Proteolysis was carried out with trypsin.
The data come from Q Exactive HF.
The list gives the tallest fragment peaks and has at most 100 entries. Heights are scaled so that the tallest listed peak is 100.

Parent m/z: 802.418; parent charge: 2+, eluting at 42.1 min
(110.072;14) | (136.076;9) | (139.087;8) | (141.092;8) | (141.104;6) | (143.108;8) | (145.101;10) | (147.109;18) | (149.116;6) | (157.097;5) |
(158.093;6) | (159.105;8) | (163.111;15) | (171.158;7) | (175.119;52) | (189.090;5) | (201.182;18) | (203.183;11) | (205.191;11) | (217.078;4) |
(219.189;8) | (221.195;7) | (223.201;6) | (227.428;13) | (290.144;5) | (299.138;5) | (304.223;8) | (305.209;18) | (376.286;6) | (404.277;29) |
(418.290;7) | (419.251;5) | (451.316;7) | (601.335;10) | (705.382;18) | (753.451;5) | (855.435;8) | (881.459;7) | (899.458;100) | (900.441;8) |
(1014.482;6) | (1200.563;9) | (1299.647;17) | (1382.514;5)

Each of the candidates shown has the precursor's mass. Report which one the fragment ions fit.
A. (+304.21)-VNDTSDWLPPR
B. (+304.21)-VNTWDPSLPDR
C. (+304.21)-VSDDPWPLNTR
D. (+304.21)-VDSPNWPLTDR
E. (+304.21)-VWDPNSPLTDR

It's E: (+304.21)-VWDPNSPLTDR. Matched b and y ion counts: 3 for A, 4 for B, 3 for C, 5 for D and 8 for E.

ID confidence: very high, 99%
Peak labels: 175.12 y1 +R, 290.14 y2 +D, 601.34 y5 +PLT, 899.46 y8 +PNS, 1014.48 y9 +D, 1200.56 y10 +W, 404.28 b1 +(+304.21)-V, 705.38 b3 +WD, 158.09 y1-NH3, 881.46 y8-H2O, 376.29 a1, 305.21 whole tag